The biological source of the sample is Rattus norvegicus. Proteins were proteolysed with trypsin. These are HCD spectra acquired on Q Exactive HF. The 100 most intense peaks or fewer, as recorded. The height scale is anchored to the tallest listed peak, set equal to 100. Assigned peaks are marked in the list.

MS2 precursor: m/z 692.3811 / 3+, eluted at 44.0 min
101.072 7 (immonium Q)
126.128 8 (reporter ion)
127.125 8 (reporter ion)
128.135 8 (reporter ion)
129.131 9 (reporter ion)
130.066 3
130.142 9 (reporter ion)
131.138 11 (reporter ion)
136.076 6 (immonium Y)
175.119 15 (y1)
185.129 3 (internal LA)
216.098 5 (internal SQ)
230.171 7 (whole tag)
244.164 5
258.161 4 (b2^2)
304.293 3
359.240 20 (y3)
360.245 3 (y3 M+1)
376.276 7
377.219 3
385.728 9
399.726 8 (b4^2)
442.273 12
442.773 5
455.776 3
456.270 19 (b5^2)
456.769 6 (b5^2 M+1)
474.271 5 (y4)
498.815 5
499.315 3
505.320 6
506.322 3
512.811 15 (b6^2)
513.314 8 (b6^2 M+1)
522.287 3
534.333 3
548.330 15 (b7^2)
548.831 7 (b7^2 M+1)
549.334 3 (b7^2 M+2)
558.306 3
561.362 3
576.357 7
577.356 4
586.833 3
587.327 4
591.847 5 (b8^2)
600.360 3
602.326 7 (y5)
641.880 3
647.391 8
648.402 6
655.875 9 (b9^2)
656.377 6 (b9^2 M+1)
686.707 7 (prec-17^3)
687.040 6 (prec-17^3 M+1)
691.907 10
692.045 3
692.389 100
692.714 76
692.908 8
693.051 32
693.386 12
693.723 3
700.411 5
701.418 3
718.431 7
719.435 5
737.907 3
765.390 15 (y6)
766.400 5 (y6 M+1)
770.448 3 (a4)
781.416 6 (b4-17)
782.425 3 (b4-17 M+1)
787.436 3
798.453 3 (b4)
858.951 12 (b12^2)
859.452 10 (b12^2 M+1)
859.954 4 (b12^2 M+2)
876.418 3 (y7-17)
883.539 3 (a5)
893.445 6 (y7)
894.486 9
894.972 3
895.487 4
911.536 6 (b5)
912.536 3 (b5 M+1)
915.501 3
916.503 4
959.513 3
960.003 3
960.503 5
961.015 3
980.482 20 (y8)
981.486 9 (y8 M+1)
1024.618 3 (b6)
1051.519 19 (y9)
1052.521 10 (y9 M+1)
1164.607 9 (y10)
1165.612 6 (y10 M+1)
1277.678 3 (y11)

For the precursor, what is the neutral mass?
Mass (neutral) 2074.121 Da, computed as (m/z − 1.00728) × 3.

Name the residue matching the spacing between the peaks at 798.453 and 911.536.
The distance between the peaks is 113.083, which fits the residue mass of leucine or isoleucine (L/I), 113.084.

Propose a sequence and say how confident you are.
(+229.16)-REPWLLASQYQDAIR - 99%
Looks chimeric with: (+229.16)-IEDLSQQAQLAAAEK(+229.16) (3+), giving y1 at 376.276, y2 at 505.320, y3 at 576.357, b3 at 587.327, y4 at 647.391, b4 at 700.411, y5 at 718.431, b5 at 787.436, b6 at 915.501